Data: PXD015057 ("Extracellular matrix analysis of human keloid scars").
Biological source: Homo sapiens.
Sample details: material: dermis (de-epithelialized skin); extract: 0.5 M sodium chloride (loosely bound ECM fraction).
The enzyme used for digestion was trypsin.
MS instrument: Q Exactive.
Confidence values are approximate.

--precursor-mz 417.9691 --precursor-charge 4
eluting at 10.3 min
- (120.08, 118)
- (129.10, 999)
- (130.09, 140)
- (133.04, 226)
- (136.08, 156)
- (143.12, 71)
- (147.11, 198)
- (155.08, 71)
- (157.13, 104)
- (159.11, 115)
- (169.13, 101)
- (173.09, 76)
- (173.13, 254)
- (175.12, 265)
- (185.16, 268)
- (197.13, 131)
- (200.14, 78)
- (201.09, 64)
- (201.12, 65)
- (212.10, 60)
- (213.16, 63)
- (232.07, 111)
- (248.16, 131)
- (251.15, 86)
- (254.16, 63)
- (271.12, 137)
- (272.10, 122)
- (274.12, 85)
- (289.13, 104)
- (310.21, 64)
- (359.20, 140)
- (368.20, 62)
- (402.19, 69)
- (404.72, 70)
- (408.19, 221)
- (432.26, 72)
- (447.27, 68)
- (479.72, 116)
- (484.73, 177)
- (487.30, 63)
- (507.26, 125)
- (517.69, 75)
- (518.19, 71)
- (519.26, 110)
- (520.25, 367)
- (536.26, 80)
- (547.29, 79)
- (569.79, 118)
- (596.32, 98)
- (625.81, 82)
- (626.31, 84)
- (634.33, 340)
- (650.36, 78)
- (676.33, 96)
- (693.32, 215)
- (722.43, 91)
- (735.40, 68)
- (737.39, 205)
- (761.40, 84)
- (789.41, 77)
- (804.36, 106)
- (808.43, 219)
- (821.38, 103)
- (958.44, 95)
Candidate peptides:
1) IC[Carbamidomethyl]KPVLHQGEVC[Carbamidomethyl]TK: confident
PTMs: carbamidomethylation on C2 and carbamidomethylation on C12
Formula: C71H121N21O21S2
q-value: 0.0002
Organism: Homo sapiens
Order not fixed by the main ion series: P4-V5, G9-E10
What each peak is: 129.10 y1-18 | 130.09 y1-17 | 133.04 immonium C(cam) | 147.11 y1 | 248.16 y2 | 274.12 b2 | 310.21 int. PVL | 402.19 y7-18^2 | 408.19 y3 | 447.27 int. PVLH | 479.72 y8^2 | 507.26 y4 | 519.26 y13^3 | 536.26 y9^2 | 625.81 y11-17^2 | 626.31 y11-17^2 M+1 | 634.33 y11^2 | 693.32 y6 | 804.36 y7-17 | 821.38 y7 | 958.44 y8